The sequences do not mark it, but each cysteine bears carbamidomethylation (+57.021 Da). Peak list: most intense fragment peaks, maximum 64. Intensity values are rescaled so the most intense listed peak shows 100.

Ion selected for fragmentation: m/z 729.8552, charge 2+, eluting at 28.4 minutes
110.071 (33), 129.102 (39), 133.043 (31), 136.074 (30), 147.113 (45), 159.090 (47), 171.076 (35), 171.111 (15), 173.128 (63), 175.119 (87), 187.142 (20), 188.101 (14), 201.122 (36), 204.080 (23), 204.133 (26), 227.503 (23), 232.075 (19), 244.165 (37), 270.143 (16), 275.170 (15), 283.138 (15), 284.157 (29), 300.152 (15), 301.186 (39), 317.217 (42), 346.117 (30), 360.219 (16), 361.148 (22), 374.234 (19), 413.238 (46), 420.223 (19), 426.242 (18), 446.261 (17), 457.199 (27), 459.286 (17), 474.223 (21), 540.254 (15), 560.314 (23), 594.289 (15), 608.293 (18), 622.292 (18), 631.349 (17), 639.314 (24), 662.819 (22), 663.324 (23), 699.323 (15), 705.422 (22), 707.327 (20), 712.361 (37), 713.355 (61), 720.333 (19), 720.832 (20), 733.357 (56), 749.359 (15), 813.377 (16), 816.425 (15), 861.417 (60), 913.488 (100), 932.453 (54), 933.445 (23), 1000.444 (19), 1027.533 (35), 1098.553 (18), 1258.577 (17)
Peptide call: SICANPGQAWVQK (0.90)
PTMs: only the fixed ones | Formula: C63H99N19O19S | Theoretical neutral mass: 1457.7085 Da | Explained intensity: 34% | Cleavages seen: 10 of 12 | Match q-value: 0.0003 | Observed mass: 1457.696 Da
Peaks accounted for: y8 at 913.49; a2 at 173.13; immonium W at 159.09; y1 at 147.11; y1-18 at 129.10; b2 at 201.12; y9 at 1027.53; immonium C(cam) at 133.04; internal CAN at 346.12; internal PGQAWV at 639.31; y4 at 560.31; b3 at 361.15; y3 at 374.23; y10 at 1098.55; y11 at 1258.58; y5 at 631.35; internal PGQAW at 540.25; y2 at 275.17; y7 at 816.43; internal ANP at 283.14

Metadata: The sample analysed here came from Bos taurus. Sample conditions: strain: Holstein; material: rumen epithelium. Digestion protease: trypsin. Spectra from Q Exactive HF, fragmentation method HCD.